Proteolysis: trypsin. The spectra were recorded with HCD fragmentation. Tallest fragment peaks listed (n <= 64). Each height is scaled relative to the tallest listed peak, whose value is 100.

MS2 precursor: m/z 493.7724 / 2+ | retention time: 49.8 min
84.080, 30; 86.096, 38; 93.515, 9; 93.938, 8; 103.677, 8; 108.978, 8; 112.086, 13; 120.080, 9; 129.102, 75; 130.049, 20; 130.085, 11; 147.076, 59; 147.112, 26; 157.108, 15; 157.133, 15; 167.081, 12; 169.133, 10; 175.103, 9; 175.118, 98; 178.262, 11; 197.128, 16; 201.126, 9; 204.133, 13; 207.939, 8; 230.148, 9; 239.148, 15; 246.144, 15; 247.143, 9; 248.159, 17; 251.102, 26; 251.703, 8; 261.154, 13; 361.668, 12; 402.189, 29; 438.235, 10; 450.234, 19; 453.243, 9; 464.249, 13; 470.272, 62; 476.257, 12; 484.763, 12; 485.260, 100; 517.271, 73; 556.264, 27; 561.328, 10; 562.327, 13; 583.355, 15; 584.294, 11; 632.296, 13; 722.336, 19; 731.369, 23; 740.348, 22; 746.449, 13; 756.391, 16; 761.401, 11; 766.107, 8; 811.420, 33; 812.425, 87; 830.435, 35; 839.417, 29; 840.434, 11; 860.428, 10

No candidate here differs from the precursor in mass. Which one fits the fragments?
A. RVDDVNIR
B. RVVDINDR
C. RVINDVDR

(B)
Matched b and y ions per candidate: 4 for A, 8 for B and 4 for C.

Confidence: 0.99
Assigned peaks: precursor-NH3(2+) at 485.260; y1 at 175.118; b7 at 812.425; y4 at 517.271; b4 at 470.272; Imm-L/I at 86.096; y7 at 830.435; y6 at 731.369; b2-NH3 at 239.148; y1-H2O at 157.108; b5 at 583.355; y5 at 632.296; Imm-R-NH3 at 112.086; precursor-H2O(2+) at 484.763; b4-NH3 at 453.243